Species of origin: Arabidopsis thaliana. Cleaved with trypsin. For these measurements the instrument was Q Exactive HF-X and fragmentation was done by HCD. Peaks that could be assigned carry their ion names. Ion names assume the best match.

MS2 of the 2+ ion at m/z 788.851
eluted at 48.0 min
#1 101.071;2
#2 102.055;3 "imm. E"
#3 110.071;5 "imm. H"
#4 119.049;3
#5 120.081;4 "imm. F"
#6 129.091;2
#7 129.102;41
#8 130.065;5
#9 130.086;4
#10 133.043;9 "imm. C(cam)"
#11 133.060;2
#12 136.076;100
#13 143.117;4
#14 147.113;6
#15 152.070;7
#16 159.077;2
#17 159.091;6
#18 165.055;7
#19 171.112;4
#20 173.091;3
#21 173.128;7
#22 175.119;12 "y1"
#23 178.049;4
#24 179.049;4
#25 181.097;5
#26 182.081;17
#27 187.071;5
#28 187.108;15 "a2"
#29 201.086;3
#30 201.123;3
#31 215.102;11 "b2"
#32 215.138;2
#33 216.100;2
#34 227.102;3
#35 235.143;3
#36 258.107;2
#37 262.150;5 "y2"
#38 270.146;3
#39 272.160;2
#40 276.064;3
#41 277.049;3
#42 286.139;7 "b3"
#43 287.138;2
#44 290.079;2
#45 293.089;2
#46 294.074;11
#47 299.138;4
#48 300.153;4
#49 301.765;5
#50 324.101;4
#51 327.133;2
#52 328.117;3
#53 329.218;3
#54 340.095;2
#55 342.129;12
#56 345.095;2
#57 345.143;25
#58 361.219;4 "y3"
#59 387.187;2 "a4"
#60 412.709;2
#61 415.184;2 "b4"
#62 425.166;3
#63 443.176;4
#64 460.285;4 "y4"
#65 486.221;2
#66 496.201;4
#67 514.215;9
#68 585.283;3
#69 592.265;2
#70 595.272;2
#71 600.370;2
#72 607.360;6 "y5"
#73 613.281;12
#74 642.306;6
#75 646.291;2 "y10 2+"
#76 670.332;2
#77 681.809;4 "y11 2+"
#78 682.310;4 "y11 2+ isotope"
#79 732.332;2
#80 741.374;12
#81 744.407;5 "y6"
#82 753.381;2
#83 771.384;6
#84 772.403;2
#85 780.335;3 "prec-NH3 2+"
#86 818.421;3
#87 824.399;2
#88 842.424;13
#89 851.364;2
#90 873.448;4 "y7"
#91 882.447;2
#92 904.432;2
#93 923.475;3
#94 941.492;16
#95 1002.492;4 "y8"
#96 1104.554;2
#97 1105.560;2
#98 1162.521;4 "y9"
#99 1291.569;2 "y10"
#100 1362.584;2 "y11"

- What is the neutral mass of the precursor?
  By the relation M = (m/z − 1.00728) × 2, M is 1575.687 Da.

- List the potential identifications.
  1) DVAEC[Carbamidomethyl]EEHFVVSR | 0.90

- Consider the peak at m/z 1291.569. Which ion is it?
  m/z 1291.569 represents y10, namely the last 10 residues (ECEEHFVVSR), charge 1+.